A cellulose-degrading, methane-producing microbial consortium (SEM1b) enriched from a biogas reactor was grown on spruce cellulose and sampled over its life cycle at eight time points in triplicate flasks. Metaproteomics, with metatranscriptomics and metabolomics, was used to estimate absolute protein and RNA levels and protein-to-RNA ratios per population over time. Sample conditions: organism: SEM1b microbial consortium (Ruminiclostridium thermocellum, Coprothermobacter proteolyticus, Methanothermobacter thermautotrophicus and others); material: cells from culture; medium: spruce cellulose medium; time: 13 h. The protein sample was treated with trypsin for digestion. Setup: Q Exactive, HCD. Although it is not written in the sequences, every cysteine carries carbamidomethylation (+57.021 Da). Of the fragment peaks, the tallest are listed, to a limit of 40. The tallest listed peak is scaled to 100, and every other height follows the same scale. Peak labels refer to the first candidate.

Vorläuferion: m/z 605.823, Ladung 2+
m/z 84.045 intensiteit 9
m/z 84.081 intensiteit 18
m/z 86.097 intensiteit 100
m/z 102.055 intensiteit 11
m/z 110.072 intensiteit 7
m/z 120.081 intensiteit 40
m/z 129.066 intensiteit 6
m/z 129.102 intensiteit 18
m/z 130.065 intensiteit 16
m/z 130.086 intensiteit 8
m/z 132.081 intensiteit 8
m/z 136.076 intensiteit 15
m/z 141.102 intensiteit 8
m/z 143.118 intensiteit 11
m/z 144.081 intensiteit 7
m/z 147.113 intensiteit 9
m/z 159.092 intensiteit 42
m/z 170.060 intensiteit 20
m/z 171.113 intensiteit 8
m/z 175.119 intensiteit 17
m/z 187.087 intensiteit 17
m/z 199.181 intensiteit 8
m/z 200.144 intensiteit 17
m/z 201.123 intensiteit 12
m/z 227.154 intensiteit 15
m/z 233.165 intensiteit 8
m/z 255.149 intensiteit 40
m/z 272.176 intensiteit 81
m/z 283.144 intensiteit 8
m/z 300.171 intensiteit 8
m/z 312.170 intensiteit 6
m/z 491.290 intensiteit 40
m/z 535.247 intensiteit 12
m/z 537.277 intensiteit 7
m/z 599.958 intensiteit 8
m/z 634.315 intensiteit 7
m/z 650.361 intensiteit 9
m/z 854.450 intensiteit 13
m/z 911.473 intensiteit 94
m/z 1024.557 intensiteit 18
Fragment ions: 86.097 = imm L/I, 120.081 = imm F, 143.118 = internal-IG-CO, 159.092 = imm W, 171.113 = internal-IG, 175.119 = y1, 272.176 = a2, 300.171 = b2, 537.277 = y4, 650.361 = y5, 854.450 = y7, 911.473 = y8, 1024.557 = y9
What it could be:
1. WIGGFLTNFR 0.99
Monoisotopic mass: 1209.6295 Da
Share of listed intensity explained: 56%
Cleavages seen: 6 of 9
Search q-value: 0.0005
Protein: Small ribosomal subunit protein uS2 (rpsB, B5Y8I9)
Location: 96-105
Protein's organism: Coprothermobacter proteolyticus
Neutral mass: 1209.631 Da